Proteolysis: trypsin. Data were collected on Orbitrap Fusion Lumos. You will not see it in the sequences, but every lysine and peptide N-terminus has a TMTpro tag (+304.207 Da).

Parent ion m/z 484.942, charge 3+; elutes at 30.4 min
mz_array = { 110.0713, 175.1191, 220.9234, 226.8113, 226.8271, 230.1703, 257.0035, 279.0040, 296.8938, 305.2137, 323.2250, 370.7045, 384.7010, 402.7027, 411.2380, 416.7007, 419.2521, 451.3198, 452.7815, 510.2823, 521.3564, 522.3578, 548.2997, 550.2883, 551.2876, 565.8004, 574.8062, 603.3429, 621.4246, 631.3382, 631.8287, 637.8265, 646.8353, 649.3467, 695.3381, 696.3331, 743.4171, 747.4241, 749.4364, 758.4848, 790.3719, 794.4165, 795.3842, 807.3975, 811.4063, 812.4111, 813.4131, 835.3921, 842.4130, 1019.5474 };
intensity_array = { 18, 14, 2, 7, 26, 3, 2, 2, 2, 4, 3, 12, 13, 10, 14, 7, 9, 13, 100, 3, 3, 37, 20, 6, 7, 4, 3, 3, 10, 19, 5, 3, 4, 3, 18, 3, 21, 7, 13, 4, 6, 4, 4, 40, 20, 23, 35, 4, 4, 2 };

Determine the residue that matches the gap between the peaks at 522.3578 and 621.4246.
The difference is 99.0668, which corresponds to valine (V), residue mass 99.0684.

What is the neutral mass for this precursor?
Multiplying (m/z − 1.00728) by 3 gives a neutral mass of 1451.804 Da.

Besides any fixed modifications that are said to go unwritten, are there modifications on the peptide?
Yes, specifically oxidation on M3.

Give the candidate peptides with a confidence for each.
1) NEM[Oxidation]HVAK, probability 99%

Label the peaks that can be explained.
- y(2), 522.3578
- b(2), 548.2997
- b(3)-CH4SO, 631.3382
- immonium H, 110.0713
- b(3), 695.3381
- y(1), 451.3198
- y(3), 621.4246
- b(4)^2, 416.7007
- tag ion, 305.2137
- y(4), 758.4848

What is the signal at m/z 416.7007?
The annotation at m/z 416.7007 is b(4)^2, which stands for the first 4 residues (NEMH), charge 2+.

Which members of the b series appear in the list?
b2, b3 and b4.

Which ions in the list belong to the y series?
y1, y2, y3 and y4.

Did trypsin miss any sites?
There are none.